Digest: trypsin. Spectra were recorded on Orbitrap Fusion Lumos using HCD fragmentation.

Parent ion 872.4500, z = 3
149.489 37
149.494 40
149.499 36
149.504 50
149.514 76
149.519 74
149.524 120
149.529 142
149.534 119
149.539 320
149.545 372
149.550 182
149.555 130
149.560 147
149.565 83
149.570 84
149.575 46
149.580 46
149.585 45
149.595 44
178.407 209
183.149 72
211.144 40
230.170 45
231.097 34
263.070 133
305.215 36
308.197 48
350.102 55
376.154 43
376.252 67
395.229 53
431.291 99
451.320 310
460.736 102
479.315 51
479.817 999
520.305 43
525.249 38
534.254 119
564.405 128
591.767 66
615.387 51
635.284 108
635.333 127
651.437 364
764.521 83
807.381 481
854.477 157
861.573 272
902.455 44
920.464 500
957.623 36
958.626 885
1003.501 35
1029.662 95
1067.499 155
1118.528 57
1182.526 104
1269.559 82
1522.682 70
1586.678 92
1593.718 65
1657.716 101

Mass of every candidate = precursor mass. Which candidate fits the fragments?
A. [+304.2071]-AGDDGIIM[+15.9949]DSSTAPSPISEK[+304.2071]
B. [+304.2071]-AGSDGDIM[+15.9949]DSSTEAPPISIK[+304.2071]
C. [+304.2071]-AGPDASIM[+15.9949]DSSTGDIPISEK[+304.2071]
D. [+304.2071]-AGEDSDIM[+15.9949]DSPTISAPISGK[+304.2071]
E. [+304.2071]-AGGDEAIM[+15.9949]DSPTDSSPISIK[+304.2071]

B, [+304.2071]-AGSDGDIM[+15.9949]DSSTEAPPISIK[+304.2071]. How many b and y ions match? 2 for A, 19 for B, 2 for C, 2 for D and 7 for E.

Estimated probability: 99%
Interpreted peaks:
451.32  y1
564.41  y2
651.44  y3
764.52  y4
861.57  y5
431.29  y5²⁺
958.63  y6
479.82  y6²⁺
1029.66  y7
376.25  b1
520.31  b3
635.33  b4
807.38  b6
920.46  b7
1067.50  b8
1182.53  b9
1269.56  b10
1586.68  b13
1657.72  b14
902.46  b7-H2O
1003.50  b8-CH4SO
1118.53  b9-CH4SO
1522.68  b13-CH4SO
1593.72  b14-CH4SO
183.15  int PI-CO
211.14  int PI
231.10  int TE
263.07  int M[+15.9949]D
308.20  int PPI
350.10  int M[+15.9949]DS
376.15  int DIM[+15.9949]
395.23  int PPIS
305.22  tag ion